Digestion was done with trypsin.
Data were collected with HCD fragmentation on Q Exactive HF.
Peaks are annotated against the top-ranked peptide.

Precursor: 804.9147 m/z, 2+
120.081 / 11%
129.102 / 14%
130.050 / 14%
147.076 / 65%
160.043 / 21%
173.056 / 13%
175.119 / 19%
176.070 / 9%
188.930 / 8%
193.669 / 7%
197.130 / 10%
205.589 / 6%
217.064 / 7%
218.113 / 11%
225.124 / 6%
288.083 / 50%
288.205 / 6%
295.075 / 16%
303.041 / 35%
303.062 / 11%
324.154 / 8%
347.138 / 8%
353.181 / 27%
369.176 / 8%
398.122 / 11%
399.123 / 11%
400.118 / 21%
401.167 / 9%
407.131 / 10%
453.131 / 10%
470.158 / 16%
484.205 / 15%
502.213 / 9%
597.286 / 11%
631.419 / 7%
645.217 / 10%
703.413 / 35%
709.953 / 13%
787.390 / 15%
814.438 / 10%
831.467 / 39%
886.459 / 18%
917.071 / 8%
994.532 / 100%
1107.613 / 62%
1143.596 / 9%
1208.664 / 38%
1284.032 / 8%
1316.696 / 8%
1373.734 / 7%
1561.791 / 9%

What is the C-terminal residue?
Residue: arginine (R).

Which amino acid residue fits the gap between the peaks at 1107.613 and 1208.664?
The gap comes to 101.051. The residue that fits is threonine (T), residue mass 101.048.

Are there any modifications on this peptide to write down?
The answer is no.

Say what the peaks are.
175.119 y1, 288.205 y2, 703.413 y6, 831.467 y7, 994.532 y8, 1107.613 y9, 1208.664 y10, 173.056 b2, 288.083 b3, 401.167 b4, 502.213 b5, 814.438 y7-NH3, 484.205 b5-H2O, 597.286 b6-H2O

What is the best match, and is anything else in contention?
- DGDLTLYQSNTILR 0.99